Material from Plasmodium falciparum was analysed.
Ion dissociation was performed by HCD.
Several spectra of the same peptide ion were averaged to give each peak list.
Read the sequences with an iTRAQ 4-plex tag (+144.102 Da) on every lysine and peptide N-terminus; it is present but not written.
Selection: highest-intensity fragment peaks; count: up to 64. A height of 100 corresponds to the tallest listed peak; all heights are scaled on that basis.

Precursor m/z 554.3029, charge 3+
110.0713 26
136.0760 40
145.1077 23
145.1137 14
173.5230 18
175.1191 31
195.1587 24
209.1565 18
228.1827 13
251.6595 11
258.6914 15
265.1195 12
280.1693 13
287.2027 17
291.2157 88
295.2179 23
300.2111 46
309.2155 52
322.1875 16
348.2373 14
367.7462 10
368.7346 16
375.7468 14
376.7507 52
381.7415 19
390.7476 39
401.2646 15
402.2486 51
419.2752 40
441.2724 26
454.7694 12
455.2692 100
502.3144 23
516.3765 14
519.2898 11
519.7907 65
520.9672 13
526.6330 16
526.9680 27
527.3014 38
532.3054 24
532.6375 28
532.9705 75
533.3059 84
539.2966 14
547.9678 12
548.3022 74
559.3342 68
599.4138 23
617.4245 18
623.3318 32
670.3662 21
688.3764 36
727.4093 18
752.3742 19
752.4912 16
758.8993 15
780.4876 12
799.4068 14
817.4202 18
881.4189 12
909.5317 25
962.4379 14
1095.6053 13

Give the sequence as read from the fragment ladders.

The precursor, m/z 554.3029 with charge state 3+, has neutral mass 1659.887 Da.

The y ions, taken from the C-terminus, build up from water plus a proton (19.018):
y1 291.2157: +272.1979 = K(+144.10)
y2 419.2752: +128.0595 = Q
y4 623.3318: +204.0566 = a gap that could be C + T, or G + M(+15.99)
y5 752.3742: +129.0424 = E
y6 881.4189: +129.0447 = E
From the end of the y ladder to the whole peptide (MH+): 779.48 = an unresolved gap

Reading the b ions from the N-terminus, with a proton (1.007) as the start:
b2 516.3765: +515.3692 = a gap that could be K(+144.10) + V, after taking off the terminal +144.10
b3 617.4245: +101.0480 = T
b4 780.4876: +163.0631 = Y
b5 909.5317: +129.0441 = E
b ion 1095.6053: +186.0736 = a gap that could be W, or A + D, or E + G
Interval from the last b ion to the full peptide (MH+ less H2O): 547.28 = an unresolved gap

Given the precursor mass, the b ion at 1095.6053 and the y ion at 623.3318 break bonds that are 57.04 apart: G
Given the precursor mass, the b ion at 1095.6053 and the y ion at 419.2752 break bonds that are 147.02 apart: M(+15.99)

Reading, N- to C-terminus: [515.3692]TYEEGM[+15.9949]QK (unresolved stretches are given as masses).

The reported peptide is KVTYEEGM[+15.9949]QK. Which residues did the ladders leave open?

[+144.1021]-K[+144.1021]V accounts for the 515.3692 gap (calc. 515.368).
Calculated mass 1659.887 Da; observed 1659.887 Da.

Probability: 0.99
Ions assigned: 136.0760 (immonium Y), 145.1077 (cleaved tag), 209.1565 (b1++), 258.6914 (b2++), 265.1195 (int(TY)), 291.2157 (y1), 300.2111 (b3-H2O++), 309.2155 (b3++), 381.7415 (b4-H2O++), 390.7476 (b4++), 401.2646 (y2-H2O), 402.2486 (y2-NH3), 419.2752 (y2), 455.2692 (b5++), 502.3144 (y3-CH4SO), 516.3765 (b2), 519.7907 (b6++), 532.9705 (precursor-CH4SO+++), 533.3059 (precursor-CH4SO+++ isotope), 539.2966 (b7-H2O++), 548.3022 (b7++), 559.3342 (y4-CH4SO), 599.4138 (b3-H2O), 617.4245 (b3), 623.3318 (y4), 688.3764 (y5-CH4SO), 752.3742 (y5), 752.4912 (a4), 780.4876 (b4), 817.4202 (y6-CH4SO), 881.4189 (y6), 909.5317 (b5), 1095.6053 (b7)